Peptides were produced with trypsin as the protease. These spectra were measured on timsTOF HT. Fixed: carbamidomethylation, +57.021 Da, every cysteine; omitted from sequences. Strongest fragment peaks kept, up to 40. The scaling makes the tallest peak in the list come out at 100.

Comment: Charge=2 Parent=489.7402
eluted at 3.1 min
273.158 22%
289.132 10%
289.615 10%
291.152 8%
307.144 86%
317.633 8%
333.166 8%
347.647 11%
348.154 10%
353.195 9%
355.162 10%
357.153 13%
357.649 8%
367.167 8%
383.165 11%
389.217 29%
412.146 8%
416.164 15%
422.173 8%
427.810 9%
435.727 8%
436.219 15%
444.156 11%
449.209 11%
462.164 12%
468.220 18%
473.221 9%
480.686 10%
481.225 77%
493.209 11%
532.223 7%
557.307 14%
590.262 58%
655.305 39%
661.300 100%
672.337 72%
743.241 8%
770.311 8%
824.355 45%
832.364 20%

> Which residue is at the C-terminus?
Lysine, i.e. K.

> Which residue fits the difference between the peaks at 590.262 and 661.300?
The gap comes to 71.038. The residue that fits is alanine (A), residue mass 71.037.

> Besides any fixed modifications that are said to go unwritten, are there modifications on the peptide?
Yes, it carries an acetaldehyde adduct on the N-terminus.

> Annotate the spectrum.
y2 at 307.144, y3 at 422.173, y4 at 493.209, y5 at 590.262, y6 at 661.300, y7 at 824.355, b3 at 389.217, b5 at 557.307, b6 at 672.337, b7 at 832.364, y2-H2O at 289.132, b6-NH3 at 655.305, p-NH3++ at 481.225, internal APAD at 355.162, internal PADC at 444.156

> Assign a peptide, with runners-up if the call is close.
[Delta:H(2)C(2)]-KYAPADCK - 90%